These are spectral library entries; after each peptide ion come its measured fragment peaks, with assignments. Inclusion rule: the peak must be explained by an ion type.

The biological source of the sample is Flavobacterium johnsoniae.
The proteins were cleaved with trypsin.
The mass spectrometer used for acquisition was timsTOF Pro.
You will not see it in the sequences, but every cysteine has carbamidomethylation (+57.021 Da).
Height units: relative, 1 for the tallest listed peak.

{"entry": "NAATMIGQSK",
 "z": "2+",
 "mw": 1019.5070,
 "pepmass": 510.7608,
 "mz_array": [257.124, 340.162, 358.177, 362.203, 409.216, 419.226, 444.733, 501.756, 514.301, 532.309, 646.318, 663.351, 746.385, 764.397, 817.428, 835.436, 906.475],
 "intensity_array": [0.05, 0.03, 0.06, 0.03, 0.07, 0.44, 0.04, 0.09, 0.04, 0.51, 0.03, 0.46, 0.10, 1.00, 0.11, 0.86, 0.10],
 "label": ["b3", "b4-H2O", "b4", "y3", "y8-H2O²⁺", "y4", "y9-H2O²⁺", "precursor-H2O²⁺", "y5-H2O", "y5", "y6-NH3", "y6", "y7-H2O", "y7", "y8-H2O", "y8", "y9"]}
Probability: 0.99

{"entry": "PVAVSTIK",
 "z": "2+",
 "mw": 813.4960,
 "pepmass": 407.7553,
 "mz_array": [260.197, 268.163, 367.236, 436.254, 448.277, 454.269, 537.305, 547.346, 555.310, 600.378, 618.381, 717.451, 814.506],
 "intensity_array": [0.08, 0.13, 0.13, 0.06, 0.21, 0.11, 0.08, 0.31, 0.06, 0.06, 1.00, 0.57, 0.07],
 "label": ["y2", "b3", "b4", "b5-H2O", "y4", "b5", "b6-H2O", "y5", "b6", "y6-H2O", "y6", "y7", "precursor"]}
Probability: 0.99